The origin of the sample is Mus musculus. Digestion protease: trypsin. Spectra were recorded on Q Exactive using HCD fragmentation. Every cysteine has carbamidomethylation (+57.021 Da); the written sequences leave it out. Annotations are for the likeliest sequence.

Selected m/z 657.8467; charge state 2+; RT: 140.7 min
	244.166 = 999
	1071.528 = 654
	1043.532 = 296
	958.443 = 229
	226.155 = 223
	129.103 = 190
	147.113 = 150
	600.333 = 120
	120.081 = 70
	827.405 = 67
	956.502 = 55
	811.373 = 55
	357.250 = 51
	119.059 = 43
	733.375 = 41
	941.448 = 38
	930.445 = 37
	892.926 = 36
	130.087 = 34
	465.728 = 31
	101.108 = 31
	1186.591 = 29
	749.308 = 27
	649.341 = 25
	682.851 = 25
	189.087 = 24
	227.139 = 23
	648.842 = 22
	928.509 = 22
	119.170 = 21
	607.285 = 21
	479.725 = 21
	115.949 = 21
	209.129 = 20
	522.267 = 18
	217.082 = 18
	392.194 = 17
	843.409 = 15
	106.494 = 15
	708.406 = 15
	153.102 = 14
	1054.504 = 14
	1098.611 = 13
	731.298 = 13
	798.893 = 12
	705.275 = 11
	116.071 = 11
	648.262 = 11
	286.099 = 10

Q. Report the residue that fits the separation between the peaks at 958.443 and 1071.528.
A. Peak-to-peak difference 113.085; matches leucine or isoleucine (L/I), residue mass 113.084.

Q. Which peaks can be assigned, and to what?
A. 147.113 y1, 244.166 y2, 357.250 y3, 708.406 y6, 1098.611 y9, 600.333 y10^2, 217.082 b2, 607.285 b5, 811.373 b7, 958.443 b8, 479.725 b8^2, 1071.528 b9, 129.103 y1-H2O, 130.087 y1-NH3, 226.155 y2-H2O, 227.139 y2-NH3, 1054.504 b9-NH3, 189.087 a2, 930.445 a8, 1043.532 a9, 648.842 precursor-H2O^2, 101.108 K immonium, 120.081 F immonium, 649.341 precursor-H2O^2 M+1

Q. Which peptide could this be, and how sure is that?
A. DTSFRGFFLPK (high)

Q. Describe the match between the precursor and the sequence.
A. By calculation the m/z is 657.8457, which means an error of +1.5 ppm.

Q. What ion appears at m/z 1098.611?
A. That's y9 at m/z 1098.611, in other words the last 9 residues (SFRGFFLPK), charge 1+.

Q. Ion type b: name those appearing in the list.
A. b2, b5, b7, b8 and b9.